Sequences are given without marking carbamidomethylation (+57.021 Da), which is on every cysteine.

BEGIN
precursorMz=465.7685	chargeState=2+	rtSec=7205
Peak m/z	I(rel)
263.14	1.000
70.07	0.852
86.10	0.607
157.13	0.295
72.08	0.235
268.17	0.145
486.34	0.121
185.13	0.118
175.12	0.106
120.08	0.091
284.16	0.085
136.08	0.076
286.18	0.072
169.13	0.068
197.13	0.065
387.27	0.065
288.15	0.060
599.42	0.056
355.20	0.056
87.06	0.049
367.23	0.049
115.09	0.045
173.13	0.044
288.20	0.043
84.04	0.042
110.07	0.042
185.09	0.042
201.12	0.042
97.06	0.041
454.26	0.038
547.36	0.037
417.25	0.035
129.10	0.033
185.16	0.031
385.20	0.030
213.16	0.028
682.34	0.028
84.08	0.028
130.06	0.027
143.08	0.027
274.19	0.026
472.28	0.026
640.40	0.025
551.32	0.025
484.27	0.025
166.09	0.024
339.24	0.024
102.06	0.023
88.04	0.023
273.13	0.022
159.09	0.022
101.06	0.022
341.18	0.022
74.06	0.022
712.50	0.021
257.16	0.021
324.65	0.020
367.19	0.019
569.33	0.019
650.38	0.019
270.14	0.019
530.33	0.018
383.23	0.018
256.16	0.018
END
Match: AITVSPVPF (confidence 99%)
Modified residues: none
Explained intensity: 75%
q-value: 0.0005
Taxon: Mus musculus
Precursor neutral mass: 929.522 Da
Specificity: one end was not made by the enzyme
Peak identities: 166.09: y1, 263.14: y2, 185.13: b2, 286.18: b3, 472.28: b5, 569.33: b6, 268.17: b3-H2O, 367.23: b4-H2O, 454.26: b5-H2O, 551.32: b6-H2O, 650.38: b7-H2O, 157.13: a2, 169.13: int(PV-CO), 173.13: int(TV-CO), 185.09: int(SP), 197.13: int(PV), 201.12: int(TV), 270.14: int(TVS-H2O), 284.16: int(VSP), 288.15: int(TVS), 383.23: int(VSPV), 385.20: int(TVSP), 70.07: imm P, 72.08: imm V, 74.06: imm T, 86.10: imm L/I, 120.08: imm F

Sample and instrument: Sample source (organism): Mus musculus. Experimental condition: material: whole brain; genotype: wild type (Grb2 fl/fl control). Digestion: trypsin. Spectra from Q Exactive Plus, fragmentation method HCD.